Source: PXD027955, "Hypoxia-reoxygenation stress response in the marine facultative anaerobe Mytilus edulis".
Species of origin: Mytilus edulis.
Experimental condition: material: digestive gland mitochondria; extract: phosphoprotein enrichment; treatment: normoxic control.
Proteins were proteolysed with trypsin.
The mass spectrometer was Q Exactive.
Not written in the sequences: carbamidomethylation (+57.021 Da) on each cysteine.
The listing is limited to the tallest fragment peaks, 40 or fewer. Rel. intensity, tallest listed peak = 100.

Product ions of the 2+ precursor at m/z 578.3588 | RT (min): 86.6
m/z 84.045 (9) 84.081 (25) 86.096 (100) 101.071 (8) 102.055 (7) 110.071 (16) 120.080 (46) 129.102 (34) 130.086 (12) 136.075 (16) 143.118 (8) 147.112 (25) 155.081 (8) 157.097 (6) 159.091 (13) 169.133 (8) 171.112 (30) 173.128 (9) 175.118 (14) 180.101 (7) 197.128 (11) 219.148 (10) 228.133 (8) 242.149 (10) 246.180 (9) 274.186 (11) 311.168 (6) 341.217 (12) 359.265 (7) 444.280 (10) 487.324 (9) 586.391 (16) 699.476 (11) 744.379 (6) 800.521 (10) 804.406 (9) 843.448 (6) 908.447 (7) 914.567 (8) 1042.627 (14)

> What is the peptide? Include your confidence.
LGANTLVQLVK, probability 99%

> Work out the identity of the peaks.
84.045 [imm. Q-NH3] | 84.081 [imm. K-NH3] | 86.096 [imm. L/I] | 101.071 [imm. Q] | 129.102 [y1-H2O] | 130.086 [y1-NH3] | 143.118 [a2] | 147.112 [y1] | 171.112 [b2] | 228.133 [internal VQ] | 242.149 [b3] | 246.180 [y2] | 341.217 [internal LVQ] | 359.265 [y3] | 487.324 [y4] | 586.391 [y5] | 699.476 [y6] | 800.521 [y7] | 914.567 [y8] | 1042.627 [y10]